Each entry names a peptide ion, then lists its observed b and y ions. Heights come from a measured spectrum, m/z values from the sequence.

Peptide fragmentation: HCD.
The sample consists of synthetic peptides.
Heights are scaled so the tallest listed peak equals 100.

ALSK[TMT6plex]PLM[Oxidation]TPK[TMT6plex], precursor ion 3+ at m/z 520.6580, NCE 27
  185.13(10%) = b2+
  237.17(8%) = y2++
  272.16(3%) = b3+
  315.21(3%) = b4++
  361.21(3%) = y4++
  363.74(5%) = b5++
  376.28(18%) = y1+
  420.28(8%) = b6++
  466.28(100%) = y6++
  473.33(63%) = y2+
  493.80(14%) = b7++
  544.32(13%) = b8++
  574.38(24%) = y3+
  629.42(62%) = b4+
  688.42(14%) = y8++
  721.41(21%) = y4+
  834.50(5%) = y5+
  931.55(16%) = y6+

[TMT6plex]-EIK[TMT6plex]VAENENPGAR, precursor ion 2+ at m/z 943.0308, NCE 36
  175.12(90%) = y1+
  246.16(9%) = y2+
  359.21(77%) = b1+
  400.23(100%) = y4+
  472.30(29%) = b2+
  514.27(99%) = y5+
  621.88(16%) = b7++
  686.40(36%) = b8++
  707.39(22%) = y11++
  743.42(92%) = b9++
  757.36(75%) = y7+
  763.93(74%) = y12++
  820.46(26%) = b11++
  829.55(65%) = b3+
  855.97(26%) = b12++
  886.40(17%) = y8+
  928.62(52%) = b4+
  957.44(60%) = y9+
  999.66(27%) = b5+
  1056.51(71%) = y10+
  1128.70(48%) = b6+
  1242.75(23%) = b7+
  1371.79(46%) = b8+
  1413.76(25%) = y11+
  1485.83(67%) = b9+
  1526.85(26%) = y12+

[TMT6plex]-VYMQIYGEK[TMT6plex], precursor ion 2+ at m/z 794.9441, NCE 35
  329.24(100%) = b1+
  376.28(56%) = y1+
  492.30(61%) = b2+
  505.32(13%) = y2+
  562.34(57%) = y3+
  623.34(40%) = b3+
  725.40(69%) = y4+
  751.40(78%) = b4+
  838.49(27%) = y5+
  864.49(35%) = b5+
  966.55(15%) = y6+
  1027.55(11%) = b6+
  1084.57(4%) = b7+
  1097.59(15%) = y7+
  1213.61(5%) = b8+
  1260.65(20%) = y8+

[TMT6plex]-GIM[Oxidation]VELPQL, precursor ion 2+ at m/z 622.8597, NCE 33
  132.10(2%) = y1+
  260.16(11%) = y2+
  357.21(100%) = y3+
  400.28(7%) = b2+
  470.30(6%) = y4+
  547.31(17%) = b3+
  646.38(14%) = b4+
  775.42(86%) = b5+
  888.51(94%) = b6+
  1113.62(2%) = b8+

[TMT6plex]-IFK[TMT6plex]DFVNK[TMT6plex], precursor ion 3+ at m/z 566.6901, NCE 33
  343.25(25%) = b1+
  376.28(19%) = y1+
  424.29(9%) = b3++
  481.81(100%) = b4++
  490.32(30%) = b2+
  555.34(22%) = b5++
  589.39(15%) = y3+
  604.88(19%) = b6++
  661.90(6%) = b7++
  678.41(24%) = y7++
  736.46(35%) = y4+
  851.48(5%) = y5+
  962.61(1%) = b4+